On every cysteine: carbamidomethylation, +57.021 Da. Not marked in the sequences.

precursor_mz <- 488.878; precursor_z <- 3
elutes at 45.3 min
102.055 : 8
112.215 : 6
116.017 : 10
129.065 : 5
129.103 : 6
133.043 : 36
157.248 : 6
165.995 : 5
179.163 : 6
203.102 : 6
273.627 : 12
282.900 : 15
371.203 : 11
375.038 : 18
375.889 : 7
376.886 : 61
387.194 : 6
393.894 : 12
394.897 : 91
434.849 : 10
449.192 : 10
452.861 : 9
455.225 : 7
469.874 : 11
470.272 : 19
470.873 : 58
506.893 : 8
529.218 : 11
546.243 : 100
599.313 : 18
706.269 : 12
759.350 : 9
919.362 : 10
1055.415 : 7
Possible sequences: {"K[+114.0429]GAVECCPNCR": "99%"}
Elemental formula: C55H93N21O20S3
Monoisotopic mass: 1463.6068 Da
Matched intensity: 39%
Backbone bonds with an ion: 6 of 10
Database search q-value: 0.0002
Source protein: DnaJ homolog subfamily A member 1 (DNAJA1, P31689)
Position in protein: 144-154
Order not shown by the fragments: K1-A3, N9-R11
Peak labels: 449.192 y_3; 546.243 y_4; 273.627 y_4^2+; 706.269 y_5; 371.203 b_3; 470.272 b_4; 599.313 b_5; 759.350 b_6; 529.218 y_4-NH3; 102.055 immonium E; 133.043 immonium C(cam)

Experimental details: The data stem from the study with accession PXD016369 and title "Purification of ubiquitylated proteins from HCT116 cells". organism=Homo sapiens. Recorded for this sample: strain: HCT116; material: cells; health: colon carcinoma; treatment: untreated; dose: 0 M; time: 0 min; extract: di-Gly peptide enrichment of TUBE-captured ubiquitylated proteins. The proteins were cleaved with trypsin. Instrument of acquisition: Q Exactive.